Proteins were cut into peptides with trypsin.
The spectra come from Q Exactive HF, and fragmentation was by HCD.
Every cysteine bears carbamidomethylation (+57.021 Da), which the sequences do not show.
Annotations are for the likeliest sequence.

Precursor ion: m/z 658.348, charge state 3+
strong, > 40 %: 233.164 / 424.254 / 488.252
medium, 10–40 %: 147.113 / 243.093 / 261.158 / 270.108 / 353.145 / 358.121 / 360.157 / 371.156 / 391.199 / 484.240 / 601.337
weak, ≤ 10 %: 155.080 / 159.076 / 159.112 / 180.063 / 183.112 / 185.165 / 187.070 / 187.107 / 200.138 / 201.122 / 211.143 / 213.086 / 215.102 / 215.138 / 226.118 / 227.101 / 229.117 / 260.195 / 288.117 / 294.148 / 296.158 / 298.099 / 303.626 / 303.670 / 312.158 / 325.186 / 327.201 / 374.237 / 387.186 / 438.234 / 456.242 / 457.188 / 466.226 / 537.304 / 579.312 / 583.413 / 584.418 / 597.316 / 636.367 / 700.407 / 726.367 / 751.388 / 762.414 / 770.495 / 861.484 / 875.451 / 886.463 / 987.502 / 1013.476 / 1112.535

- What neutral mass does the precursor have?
  Multiplying (m/z − 1.00728) by 3 gives a neutral mass of 1972.022 Da.

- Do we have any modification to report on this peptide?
  Yes, the peptide carries oxidation on M17.

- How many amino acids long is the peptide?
  It contains 18 residues.

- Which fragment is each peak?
  m/z 147.11: y1
m/z 233.16: a2
m/z 261.16: b2
m/z 270.11: PGD internal
m/z 288.12: ETG internal
m/z 294.15: y2
m/z 327.20: y3-CH4SO
m/z 371.16: PGDT internal
m/z 387.19: GDTI internal
m/z 391.20: y3
m/z 424.25: y4-CH4SO
m/z 484.24: PGDTI internal
m/z 488.25: y4
m/z 601.34: y5
m/z 700.41: y6
m/z 886.46: y8
m/z 987.50: y9

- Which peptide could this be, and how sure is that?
  IFPGDTILETGEVIPPM[+15.9949]K (0.99)

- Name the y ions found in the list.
  y1, y2, y3, y4, y5, y6, y8 and y9.

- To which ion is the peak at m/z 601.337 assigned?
  Peak at m/z 601.337, assigned y5: the last 5 residues (IPPMK), charge 1+.

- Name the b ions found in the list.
  b2.